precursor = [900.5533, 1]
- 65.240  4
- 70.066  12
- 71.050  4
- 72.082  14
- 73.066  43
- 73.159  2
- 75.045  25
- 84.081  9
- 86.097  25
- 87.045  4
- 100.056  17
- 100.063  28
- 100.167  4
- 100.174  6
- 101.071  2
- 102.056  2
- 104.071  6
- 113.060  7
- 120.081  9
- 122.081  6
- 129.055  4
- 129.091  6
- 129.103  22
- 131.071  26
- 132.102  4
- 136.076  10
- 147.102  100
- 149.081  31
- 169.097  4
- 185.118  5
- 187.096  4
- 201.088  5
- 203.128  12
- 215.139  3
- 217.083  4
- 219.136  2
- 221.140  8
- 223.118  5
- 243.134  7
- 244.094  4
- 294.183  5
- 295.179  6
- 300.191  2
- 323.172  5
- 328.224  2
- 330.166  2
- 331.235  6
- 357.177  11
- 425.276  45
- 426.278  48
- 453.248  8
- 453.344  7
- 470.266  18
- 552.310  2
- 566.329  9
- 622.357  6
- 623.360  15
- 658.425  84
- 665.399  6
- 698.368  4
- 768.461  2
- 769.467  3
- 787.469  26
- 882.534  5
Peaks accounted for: {"132.102": "y1 +L", "219.136": "y2 +S", "658.425": "y6", "787.469": "y7 +E", "243.134": "b2 +LE", "300.191": "y3-H2O", "453.248": "b4-NH3", "566.329": "b5-NH3", "665.399": "b6-NH3", "215.139": "a2", "882.534": "precursor-H2O", "72.082": "immonium V", "86.097": "immonium L/I", "102.056": "immonium E"}
Candidates, best first:
1) LEARLVSL (prob. 99%)
PTMs: none; Elemental formula: C40H73N11O12; Theoretical neutral mass: 899.5440 Da; Precursor mass error: +2.2 ppm; Bonds covered: 4 of 7; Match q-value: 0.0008; Protein match: 26S proteasome non-ATPase regulatory subunit 11 (PSMD11, O00231); Species: Homo sapiens; Observed mass: 899.546 Da

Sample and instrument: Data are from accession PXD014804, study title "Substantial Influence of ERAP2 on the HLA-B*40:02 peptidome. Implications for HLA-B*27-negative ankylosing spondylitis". Sampled organism(s): Homo sapiens. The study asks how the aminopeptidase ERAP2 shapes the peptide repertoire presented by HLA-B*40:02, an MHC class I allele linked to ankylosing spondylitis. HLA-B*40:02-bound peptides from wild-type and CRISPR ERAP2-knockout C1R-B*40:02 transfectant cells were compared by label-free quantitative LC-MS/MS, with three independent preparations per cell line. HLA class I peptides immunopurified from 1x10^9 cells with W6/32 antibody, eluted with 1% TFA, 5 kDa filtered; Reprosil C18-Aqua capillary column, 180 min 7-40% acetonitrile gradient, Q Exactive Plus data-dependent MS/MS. Recorded for this sample: strain: HMy2.C1R transfected with HLA-B*40:02; material: B lymphoblastoid cells; extract: HLA class I-bound peptides (W6/32 immunoaffinity, acid elution). Protease: none. Fragmentation type: HCD.